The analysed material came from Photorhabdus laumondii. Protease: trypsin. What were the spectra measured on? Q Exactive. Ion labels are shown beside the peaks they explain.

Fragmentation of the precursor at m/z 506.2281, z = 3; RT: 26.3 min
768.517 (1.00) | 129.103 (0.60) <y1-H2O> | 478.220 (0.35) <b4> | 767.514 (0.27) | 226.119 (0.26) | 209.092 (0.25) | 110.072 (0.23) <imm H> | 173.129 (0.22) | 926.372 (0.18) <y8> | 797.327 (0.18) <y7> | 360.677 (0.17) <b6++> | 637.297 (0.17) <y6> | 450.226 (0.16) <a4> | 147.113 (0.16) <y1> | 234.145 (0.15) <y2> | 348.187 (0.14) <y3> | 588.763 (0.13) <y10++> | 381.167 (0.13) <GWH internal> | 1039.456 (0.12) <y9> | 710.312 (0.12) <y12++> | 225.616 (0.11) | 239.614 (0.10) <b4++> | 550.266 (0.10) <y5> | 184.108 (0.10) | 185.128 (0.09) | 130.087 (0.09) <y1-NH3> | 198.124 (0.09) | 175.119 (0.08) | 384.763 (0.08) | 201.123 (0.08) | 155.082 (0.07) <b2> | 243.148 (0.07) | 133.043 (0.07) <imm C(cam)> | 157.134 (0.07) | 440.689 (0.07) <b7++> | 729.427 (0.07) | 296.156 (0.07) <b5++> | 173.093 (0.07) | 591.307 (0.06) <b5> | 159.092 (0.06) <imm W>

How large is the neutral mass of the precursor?
1515.662 Da, the result of (m/z minus 1.00728) times 3.

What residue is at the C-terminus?
K, lysine.

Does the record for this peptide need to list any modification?
Yes, the peptide has carbamidomethylation on C7.

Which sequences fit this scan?
- PGWHIEC[Carbamidomethyl]SAMNSK - 99%

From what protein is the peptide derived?
Cysteine--tRNA ligase (cysS, Q7N0S5), residues 203 to 215.

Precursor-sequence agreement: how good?
Compared with the calculated m/z (506.2272), the error amounts to +1.7 ppm.